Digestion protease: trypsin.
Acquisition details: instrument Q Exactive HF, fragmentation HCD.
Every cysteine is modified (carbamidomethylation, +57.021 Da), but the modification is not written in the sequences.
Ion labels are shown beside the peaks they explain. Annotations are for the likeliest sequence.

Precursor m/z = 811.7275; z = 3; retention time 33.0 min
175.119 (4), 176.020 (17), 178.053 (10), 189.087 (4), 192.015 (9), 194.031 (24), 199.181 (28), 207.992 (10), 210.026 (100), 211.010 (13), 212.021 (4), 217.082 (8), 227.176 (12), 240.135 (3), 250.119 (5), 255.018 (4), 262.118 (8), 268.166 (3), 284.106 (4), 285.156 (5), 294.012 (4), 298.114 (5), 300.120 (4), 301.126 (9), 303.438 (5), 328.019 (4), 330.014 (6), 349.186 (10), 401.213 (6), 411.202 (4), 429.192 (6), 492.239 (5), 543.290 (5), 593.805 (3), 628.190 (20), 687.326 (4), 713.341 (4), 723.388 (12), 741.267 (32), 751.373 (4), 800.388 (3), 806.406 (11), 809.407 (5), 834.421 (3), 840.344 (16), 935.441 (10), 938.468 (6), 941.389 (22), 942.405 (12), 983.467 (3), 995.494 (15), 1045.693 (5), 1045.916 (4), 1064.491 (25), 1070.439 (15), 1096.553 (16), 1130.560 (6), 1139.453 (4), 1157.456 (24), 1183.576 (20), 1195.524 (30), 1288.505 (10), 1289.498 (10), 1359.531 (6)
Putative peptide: unknown